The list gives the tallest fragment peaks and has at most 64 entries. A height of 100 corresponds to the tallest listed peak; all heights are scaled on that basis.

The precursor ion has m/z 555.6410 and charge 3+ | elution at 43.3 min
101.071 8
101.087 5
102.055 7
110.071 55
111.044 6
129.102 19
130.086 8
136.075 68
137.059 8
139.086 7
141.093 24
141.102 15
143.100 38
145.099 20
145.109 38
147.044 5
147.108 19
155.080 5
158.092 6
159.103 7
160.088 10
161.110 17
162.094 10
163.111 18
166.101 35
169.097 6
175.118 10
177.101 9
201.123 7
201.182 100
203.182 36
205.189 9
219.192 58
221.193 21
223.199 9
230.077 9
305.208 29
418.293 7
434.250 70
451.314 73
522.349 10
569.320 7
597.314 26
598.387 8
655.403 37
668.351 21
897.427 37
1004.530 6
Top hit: [iTRAQ8plex]-EYANDIGFK[iTRAQ8plex] 99%
Mods: an iTRAQ 8-plex tag on the N-terminus and an iTRAQ 8-plex tag on K9
Error: -1.2 ppm
Matched intensity: 36%
Bonds covered: 7 of 8
Peak identities: 451.314 is y(1), 434.250 is b(1), 136.075 is Y immonium, 655.403 is y(3), 897.427 is b(5), 305.208 is intact tag, 597.314 is b(2), 668.351 is b(3), 598.387 is y(2), 569.320 is a(2), 102.055 is E immonium

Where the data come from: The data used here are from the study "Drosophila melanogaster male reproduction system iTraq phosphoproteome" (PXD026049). Origin (species): Drosophila melanogaster. Sample details: material: male reproductive system (testis, accessory gland, ejaculatory duct, ejaculatory bulb); extract: TiO2 phosphopeptide enrichment; mixed conditions: Wolbachia wMel-infected and uninfected males, 3 replicates each. Digestion was done with trypsin. Instrument: Q Exactive HF, HCD.